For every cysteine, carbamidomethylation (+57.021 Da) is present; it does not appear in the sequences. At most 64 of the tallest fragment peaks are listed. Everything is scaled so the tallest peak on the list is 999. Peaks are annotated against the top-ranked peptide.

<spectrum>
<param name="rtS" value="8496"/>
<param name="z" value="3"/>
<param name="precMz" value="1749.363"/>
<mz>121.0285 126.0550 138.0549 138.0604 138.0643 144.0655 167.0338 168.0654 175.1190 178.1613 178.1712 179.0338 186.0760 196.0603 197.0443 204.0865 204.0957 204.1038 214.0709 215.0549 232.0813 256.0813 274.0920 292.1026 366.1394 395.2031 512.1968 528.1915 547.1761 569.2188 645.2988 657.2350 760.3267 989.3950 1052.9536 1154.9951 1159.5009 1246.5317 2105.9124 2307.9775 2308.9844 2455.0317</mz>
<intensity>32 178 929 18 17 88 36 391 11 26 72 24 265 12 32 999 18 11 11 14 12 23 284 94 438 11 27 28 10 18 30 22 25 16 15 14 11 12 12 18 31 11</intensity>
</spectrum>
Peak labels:
HexNAc fragment oxonium: 138.0549
HexNAc fragment oxonium: 144.0655
HexNAc-2H2O oxonium: 168.0654
y1+: 175.1190
HexNAc-H2O oxonium: 186.0760
HexNAc oxonium: 204.0865
NeuAc-H2O oxonium: 274.0920
NeuAc oxonium: 292.1026
HexHexNAc oxonium: 366.1394
y3+: 395.2031
HexHexNAcFuc oxonium: 512.1968
Hex2HexNAc oxonium: 528.1915
y5+: 645.2988
HexHexNAcNeuAc oxonium: 657.2350
y6+: 760.3267
y8+: 989.3950
Y0++: 1052.9536
y10+: 1159.5009
y11+: 1246.5317
Y1+: 2307.9775
Y1+ iso1: 2308.9844
Matches: {"LDWLGNCSGLNDDSYGYR, glycosylated (about 3139 Da of glycan, composition uncertain), taking the precursor as the M+2 isotope peak": 0.90}
Precursor neutral mass: 5245.067 Da

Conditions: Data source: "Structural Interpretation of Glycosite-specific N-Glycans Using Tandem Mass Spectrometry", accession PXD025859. Conditions of this sample: organism: Mus musculus; material: brain; treatment: untreated; extract: C18 desalting, MAX then HILIC glycopeptide enrichment. Proteins were digested with trypsin. Setup: Orbitrap Fusion Lumos, HCD.